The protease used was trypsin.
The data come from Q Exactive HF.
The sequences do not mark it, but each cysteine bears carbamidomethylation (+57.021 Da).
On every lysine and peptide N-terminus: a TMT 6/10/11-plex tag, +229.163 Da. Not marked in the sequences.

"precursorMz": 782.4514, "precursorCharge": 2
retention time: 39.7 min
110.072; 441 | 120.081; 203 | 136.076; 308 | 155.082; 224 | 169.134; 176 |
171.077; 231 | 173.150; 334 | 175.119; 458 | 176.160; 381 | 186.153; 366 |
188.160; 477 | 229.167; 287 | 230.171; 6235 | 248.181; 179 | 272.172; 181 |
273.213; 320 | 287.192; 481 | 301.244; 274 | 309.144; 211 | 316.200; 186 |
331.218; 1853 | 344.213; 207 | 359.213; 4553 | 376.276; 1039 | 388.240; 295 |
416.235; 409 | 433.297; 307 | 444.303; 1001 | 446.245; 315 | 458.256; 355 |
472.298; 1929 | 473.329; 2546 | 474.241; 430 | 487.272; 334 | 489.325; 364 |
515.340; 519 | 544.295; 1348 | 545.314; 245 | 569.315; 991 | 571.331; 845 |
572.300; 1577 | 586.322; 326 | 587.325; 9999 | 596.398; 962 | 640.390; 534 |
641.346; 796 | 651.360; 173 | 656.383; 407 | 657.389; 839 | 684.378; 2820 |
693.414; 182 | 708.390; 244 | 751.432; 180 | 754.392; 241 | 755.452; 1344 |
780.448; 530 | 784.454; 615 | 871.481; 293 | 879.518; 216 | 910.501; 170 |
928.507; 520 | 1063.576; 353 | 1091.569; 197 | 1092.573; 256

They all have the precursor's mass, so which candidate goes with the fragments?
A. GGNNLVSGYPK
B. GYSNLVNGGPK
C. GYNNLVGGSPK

A, GGNNLVSGYPK.

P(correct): 99%
Marked peaks:
| m/z | ion |
|---|---|
| 136.076 | imm. Y |
| 230.171 | whole tag |
| 287.192 | b1+ |
| 344.213 | b2+ |
| 376.276 | y1+ |
| 458.256 | b3+ |
| 473.329 | y2+ |
| 545.314 | y8-NH3++ |
| 572.300 | b4+ |
| 693.414 | y4+ |
| 780.448 | y5+ |
| 784.454 | b6+ |
| 871.481 | b7+ |
| 879.518 | y6+ |
| 910.501 | b8-H2O+ |
| 928.507 | b8+ |
| 1063.576 | a9+ |
| 1091.569 | b9+ |
| 1092.573 | b9+ isotope |